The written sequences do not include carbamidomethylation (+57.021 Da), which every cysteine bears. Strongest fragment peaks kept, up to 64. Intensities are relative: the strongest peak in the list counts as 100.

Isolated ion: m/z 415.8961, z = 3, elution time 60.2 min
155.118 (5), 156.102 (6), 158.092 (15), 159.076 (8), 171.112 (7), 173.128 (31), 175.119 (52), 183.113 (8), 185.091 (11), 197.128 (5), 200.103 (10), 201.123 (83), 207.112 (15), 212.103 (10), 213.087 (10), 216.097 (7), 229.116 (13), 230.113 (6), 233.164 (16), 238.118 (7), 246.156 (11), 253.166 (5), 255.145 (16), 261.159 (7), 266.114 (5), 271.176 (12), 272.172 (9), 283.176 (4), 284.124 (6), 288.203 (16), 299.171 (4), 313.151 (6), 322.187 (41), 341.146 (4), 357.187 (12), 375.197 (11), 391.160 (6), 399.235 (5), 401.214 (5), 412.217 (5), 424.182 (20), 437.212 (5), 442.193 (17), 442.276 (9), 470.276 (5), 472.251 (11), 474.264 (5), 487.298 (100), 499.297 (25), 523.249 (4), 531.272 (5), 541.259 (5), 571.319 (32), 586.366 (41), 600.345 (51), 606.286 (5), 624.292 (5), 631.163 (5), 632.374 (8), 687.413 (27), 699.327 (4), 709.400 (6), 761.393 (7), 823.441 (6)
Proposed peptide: ETAGTVTVAQIR - good, 90%
Mods: none
Molecular formula: C52H92N16O19
Precursor neutral mass: 1244.666 Da
Ion assignments: 175.12 y1, 288.20 y2, 487.30 y4, 586.37 y5, 687.41 y6, 158.09 y1-NH3, 271.18 y2-NH3, 399.24 y3-NH3, 470.28 y4-NH3, 499.30 y10-H2O²⁺, 213.09 b2-H2O, 284.12 b3-H2O, 341.15 b4-H2O, 442.19 b5-H2O, 541.26 b6-H2O, 212.10 internal TAG-H2O, 230.11 internal TAG, 299.17 internal VAQ

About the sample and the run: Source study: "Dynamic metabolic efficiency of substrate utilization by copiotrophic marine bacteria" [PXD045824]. Organisms in this study: Alteromonas macleodii and Ruegeria pomeroyi DSS-3. The sample: strain: DSS-3; material: cells; medium: acetate. Proteins were proteolysed with trypsin. Instrument for these spectra: Orbitrap Fusion.